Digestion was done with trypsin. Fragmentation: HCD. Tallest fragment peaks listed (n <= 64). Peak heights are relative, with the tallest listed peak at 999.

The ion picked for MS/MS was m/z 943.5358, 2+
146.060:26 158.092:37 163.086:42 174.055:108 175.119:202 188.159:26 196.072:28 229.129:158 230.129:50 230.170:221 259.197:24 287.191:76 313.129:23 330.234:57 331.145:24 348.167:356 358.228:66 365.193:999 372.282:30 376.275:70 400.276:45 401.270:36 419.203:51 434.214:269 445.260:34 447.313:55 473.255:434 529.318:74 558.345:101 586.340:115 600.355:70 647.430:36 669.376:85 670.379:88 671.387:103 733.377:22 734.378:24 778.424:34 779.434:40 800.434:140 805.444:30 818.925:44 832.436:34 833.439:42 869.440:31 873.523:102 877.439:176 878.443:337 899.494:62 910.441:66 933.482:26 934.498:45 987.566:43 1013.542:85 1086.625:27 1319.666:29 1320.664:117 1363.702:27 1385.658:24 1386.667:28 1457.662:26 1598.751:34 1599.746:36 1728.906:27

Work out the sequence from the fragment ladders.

Charge 2+ and m/z 943.5358 put the neutral mass of the precursor at 1885.057 Da.

The y ions, taken from the C-terminus, build up from water plus a proton (19.018):
y1 376.275: +357.257 = K(+229.16)
y2 447.313: +71.038 = A
y4 647.430: +200.117 = maybe L/I + S, or T + V; order not shown
y6 873.523: +226.093 = maybe E + P; order not shown
y7 987.566: +114.043 = N
y8 1086.625: +99.059 = V
Between the last y ion and the whole peptide (MH+): 799.44 = residues left unassigned

The b series goes from the N-terminus, and its starting value is a proton (1.007):
b1 287.191: +286.184 = G with the terminal +229.16
b2 400.276: +113.085 = L/I
b3 529.318: +129.042 = E
b4 600.355: +71.037 = A
b5 671.387: +71.032 = A
b6 800.434: +129.047 = E
b7 899.494: +99.060 = V
b8 1013.542: +114.048 = N

That gives [+229.1629]-GLEAAEVN{226.093}{200.117}AK[+229.1629]; these steps do not settle the rest. Any L could be I.

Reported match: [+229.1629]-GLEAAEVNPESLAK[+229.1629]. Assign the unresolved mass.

226.093 Da is PE, whose residues add up to 226.095.
200.117 Da is SL, whose residues add up to 200.116.
Calculated mass 1885.056 Da; observed 1885.057 Da.

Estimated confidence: almost certain
Fragment ions:
| m/z | ion |
|---|---|
| 230.170 | whole tag |
| 800.434 | b6 |
| 671.387 | b5 |
| 873.523 | y6 |
| 670.379 | y11-H2O++ |
| 1013.542 | b8 |
| 287.191 | b1 |
| 529.318 | b3 |
| 600.355 | b4 |
| 376.275 | y1 |
| 899.494 | b7 |
| 447.313 | y2 |
| 400.276 | b2 |
| 987.566 | y7 |
| 647.430 | y4 |
| 372.282 | a2 |
| 1086.625 | y8 |
| 259.197 | a1 |